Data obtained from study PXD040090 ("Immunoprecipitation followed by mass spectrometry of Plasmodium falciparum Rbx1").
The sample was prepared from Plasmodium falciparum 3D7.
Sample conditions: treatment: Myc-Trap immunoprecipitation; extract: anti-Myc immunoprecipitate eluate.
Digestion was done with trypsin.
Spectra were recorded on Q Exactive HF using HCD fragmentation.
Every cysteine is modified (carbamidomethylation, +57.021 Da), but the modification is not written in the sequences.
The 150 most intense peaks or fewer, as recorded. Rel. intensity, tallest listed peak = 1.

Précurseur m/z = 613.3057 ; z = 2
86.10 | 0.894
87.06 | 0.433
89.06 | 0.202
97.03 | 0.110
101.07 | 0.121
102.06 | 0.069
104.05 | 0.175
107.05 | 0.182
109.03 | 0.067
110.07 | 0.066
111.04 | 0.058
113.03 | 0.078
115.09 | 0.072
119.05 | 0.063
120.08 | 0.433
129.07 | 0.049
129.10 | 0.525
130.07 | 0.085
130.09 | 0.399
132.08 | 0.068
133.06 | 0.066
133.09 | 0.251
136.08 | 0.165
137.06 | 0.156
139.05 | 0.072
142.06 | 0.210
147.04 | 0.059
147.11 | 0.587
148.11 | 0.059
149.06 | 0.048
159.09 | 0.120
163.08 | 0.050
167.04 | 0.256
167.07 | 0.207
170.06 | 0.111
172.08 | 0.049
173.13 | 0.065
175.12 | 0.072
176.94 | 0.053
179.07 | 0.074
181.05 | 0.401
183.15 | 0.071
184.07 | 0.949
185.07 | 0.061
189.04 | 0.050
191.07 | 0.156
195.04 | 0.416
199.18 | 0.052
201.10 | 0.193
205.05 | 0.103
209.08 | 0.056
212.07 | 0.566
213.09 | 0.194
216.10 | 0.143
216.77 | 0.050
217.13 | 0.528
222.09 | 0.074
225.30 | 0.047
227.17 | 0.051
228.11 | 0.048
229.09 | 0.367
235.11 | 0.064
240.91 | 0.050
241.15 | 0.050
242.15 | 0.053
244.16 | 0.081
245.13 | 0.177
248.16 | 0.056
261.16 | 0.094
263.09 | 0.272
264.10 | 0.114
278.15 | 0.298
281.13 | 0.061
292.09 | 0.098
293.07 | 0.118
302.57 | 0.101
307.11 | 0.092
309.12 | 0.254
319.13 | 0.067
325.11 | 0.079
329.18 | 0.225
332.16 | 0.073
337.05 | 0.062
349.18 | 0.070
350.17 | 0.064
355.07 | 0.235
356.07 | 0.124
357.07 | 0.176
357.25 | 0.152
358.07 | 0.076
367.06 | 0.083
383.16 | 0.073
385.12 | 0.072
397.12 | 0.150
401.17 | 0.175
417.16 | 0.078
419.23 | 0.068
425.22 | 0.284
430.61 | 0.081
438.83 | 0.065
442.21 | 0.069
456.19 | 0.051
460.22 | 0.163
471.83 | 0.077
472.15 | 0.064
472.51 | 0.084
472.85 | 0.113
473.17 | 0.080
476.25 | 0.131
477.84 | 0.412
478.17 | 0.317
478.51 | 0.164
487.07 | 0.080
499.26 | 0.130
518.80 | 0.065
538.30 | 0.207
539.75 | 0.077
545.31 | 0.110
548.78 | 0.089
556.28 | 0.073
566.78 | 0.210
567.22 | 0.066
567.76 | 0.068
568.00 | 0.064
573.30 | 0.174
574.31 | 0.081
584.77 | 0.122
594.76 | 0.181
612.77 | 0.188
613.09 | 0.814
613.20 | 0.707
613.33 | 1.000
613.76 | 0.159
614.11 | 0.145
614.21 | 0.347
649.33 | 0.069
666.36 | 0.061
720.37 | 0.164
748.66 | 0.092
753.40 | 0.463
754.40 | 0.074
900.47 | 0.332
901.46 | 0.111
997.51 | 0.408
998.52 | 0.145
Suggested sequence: NNPFSQLFMK (prob. 0.99)
Calculated mass: 1224.5961 Da | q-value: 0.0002 | Source protein: Uncharacterized protein (PF3D7_0726400, C0H4P4) | Residues: 3721-3730 | Taxon: Plasmodium falciparum | Residues whose order the peaks leave open: none
Fragment annotation:
y1+: 147.11
y2+: 278.15
y3+: 425.22
y4+: 538.30
y5+: 666.36
y6+: 753.40
y7+: 900.47
y8+: 997.51
y8++: 499.26
y9++: 556.28
b2+: 229.09
y1-H2O+: 129.10
y1-NH3+: 130.09
y5-NH3+: 649.33
b2-NH3+: 212.07
b3-NH3+: 309.12
b4-NH3+: 456.19
a1+: 87.06
a2+: 201.10
internal SQL: 329.18
internal PFS: 332.16
internal PFSQ: 460.22
internal FSQL: 476.25
internal PFSQLF: 720.37
immonium L/I: 86.10
immonium Q: 101.07
immonium M: 104.05
immonium F: 120.08
y1+ iso1: 148.11
y6+ iso1: 754.40
y8+ iso1: 998.52